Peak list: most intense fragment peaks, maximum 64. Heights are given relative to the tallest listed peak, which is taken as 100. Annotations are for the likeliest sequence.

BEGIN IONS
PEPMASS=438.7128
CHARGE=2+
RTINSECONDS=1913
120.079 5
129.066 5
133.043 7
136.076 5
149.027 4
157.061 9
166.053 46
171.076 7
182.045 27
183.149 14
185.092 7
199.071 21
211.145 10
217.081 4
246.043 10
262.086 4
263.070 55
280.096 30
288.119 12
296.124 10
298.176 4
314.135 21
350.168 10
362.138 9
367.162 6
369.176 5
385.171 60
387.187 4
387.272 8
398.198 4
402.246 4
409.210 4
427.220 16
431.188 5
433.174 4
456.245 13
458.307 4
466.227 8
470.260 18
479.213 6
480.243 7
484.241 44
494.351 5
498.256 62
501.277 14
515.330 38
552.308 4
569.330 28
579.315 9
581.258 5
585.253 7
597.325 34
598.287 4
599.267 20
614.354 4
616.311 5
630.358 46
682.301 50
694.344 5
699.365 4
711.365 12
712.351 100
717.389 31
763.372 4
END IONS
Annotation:
  166.05 y1 +M[+15.9949]
  280.10 y2 +N
  211.15 b2 +LP
  298.18 b3 +S
  427.22 b4 +E
  498.26 b5 +A
  597.33 b6 +V
  711.37 b7 +N
  262.09 y2-H2O
  263.07 y2-NH3
  362.14 y3-NH3
  433.17 y4-NH3
  409.21 b4-H2O
  480.24 b5-H2O
  579.32 b6-H2O
  694.34 b7-NH3
  183.15 a2
  470.26 a5
  569.33 a6
  288.12 int(SEA)
  296.12 int(PSE-H2O)
  314.14 int(PSE)
  385.17 int(PSEA)
  387.19 int(SEAV)
  484.24 int(PSEAV)
  598.29 int(PSEAVN)
Match: LPSEAVNM[+15.9949]
Chance of being right: 98%
Modified residues: oxidation on M8
Molecular formula: C36H61N9O14S
Explained intensity: 50%
Protein match: Overexpressed in colon carcinoma 1 protein (OCC1, Q8TAD7)
Organism: Homo sapiens
Measured neutral mass: 875.411 Da

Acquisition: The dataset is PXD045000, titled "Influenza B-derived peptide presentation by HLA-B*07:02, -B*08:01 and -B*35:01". The sample originates from Homo sapiens. Experimental condition: strain: C1R.B*35:01; material: B-lymphoblastoid cells; genotype: transfected with HLA-B*35:01; treatment: uninfected; extract: HLA class I peptides immunopurified with W6/32 antibody; fraction: pool 3. Enzyme: none (no digestion step). Measured on Q Exactive.